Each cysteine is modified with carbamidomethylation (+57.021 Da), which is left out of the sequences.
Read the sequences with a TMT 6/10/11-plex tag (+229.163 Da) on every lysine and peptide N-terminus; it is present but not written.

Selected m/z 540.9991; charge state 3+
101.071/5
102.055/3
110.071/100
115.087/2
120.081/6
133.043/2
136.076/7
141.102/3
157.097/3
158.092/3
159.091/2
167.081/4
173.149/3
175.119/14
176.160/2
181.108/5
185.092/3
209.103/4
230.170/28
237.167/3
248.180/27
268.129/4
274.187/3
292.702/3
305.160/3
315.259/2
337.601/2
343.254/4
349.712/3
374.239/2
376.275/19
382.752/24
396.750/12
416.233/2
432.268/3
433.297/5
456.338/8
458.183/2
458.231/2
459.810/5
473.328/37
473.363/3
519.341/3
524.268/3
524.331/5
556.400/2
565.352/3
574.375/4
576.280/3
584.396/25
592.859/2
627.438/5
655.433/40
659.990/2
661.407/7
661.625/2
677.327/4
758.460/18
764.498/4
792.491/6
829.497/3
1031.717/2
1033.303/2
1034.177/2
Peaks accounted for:
imm(Q)	101.071
imm(H)	110.071
PS-CO internal	157.097
PS-H2O internal	167.081
AH-CO internal	181.108
PS internal	185.092
AH internal	209.103
intact tag	230.170
y2++	237.167
a1	315.259
b1	343.254
y1	376.275
b5++	396.750
b6++	432.268
b2	456.338
y2	473.328
a3	556.400
y3	574.375
b3	584.396
a4	627.438
b4	655.433
y4	661.407
y5	758.460
a5	764.498
b5	792.491
y6	829.497
Ranked matches:
- LLQAHAPSTPK: 99%
PTMs: only the fixed ones | Elemental formula: C68[13C]8H127N17[15N]2O19 | Monoisotopic mass: 1619.9765 Da | Mass error: -0.6 ppm | Intensity explained: 68% | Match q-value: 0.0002 | Protein: Tyrosyl-DNA phosphodiesterase 1 (Tdp1, Q8BJ37) | Species: Mus musculus | Order not shown by the fragments: none

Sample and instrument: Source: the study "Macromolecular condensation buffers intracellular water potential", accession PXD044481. Sample source (organism): Mus musculus. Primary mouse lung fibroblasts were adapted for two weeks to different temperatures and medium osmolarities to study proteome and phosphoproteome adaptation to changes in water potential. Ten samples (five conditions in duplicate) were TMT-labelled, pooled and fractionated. The sample: material: primary lung fibroblasts; tmt channels: control, hypoosmotic, hyperosmotic, low temperature, high temperature (duplicates) mixed in one run. The enzyme used for digestion was trypsin. Instrument: Q Exactive (fragmentation by HCD).